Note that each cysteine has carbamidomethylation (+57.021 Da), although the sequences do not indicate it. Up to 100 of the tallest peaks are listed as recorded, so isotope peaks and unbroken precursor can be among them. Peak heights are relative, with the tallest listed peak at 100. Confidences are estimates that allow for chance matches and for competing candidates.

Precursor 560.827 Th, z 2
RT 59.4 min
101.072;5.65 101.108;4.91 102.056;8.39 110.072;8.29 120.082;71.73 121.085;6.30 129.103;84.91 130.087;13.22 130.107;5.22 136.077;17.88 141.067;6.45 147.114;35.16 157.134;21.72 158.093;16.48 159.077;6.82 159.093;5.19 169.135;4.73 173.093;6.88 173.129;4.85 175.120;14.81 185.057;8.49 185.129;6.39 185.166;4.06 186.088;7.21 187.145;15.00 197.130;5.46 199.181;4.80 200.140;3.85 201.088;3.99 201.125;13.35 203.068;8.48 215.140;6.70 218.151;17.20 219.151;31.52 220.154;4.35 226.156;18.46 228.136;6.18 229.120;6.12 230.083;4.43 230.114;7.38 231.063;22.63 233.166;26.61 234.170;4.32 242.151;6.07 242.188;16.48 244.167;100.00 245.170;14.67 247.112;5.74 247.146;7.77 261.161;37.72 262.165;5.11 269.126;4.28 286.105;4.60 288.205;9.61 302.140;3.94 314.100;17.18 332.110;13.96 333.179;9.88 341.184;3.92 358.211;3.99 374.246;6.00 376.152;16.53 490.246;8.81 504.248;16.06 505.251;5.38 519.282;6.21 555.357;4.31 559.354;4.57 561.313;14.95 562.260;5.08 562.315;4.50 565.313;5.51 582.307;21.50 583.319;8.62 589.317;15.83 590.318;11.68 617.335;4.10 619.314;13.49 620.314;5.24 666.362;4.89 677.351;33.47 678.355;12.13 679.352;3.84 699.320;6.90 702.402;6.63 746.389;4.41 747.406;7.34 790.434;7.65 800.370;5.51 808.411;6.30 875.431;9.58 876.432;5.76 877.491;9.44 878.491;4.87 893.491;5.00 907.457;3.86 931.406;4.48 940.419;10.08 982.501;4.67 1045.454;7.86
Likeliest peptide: FLIKPYDPK
Estimated confidence: 99%
Modifications: none
Chemical formula: C56H85N11O13
Calculated monoisotopic mass: 1119.6328 Da
Intensity explained: 45%
Cleavages seen: 5 of 8
From protein: ATPase GET3 (GET3, P0CB54)
Position in protein: 330-338
Species: Candida albicans
Precursor neutral mass: 1119.639 Da
Assigned peaks:
imm K 101.108
imm F 120.082
imm F isotope 121.085
y1-H2O 129.103
y1-NH3 130.087
y1-H2O isotope 130.107
imm Y 136.077
y1 147.114
y2-H2O 226.156
a2 233.166
a2 isotope 234.170
y2 244.167
y2 isotope 245.170
b2 261.161
b2 isotope 262.165
y3-H2O 341.184
b3 374.246
int. PYD 376.152
y4-H2O 504.248
y4-H2O isotope 505.251
y5 619.314
y5 isotope 620.314
y6 747.406
b7 877.491
b7 isotope 878.491
Probable co-eluting peptide: DDTISASVDAK, charge 2, m/z 561.27; its peaks: y2 218.151, b2 231.063, b3 332.110, y3 333.179, y5 519.282, y6 590.318, y7 677.351, y8 790.434

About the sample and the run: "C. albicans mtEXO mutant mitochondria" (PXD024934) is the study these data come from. Source species: Candida albicans. Recorded for this sample: material: isolated mitochondria; extract: FASP trypsin digest. Digestion was done with trypsin. For these measurements the instrument was LTQ Orbitrap Elite and fragmentation was done by HCD.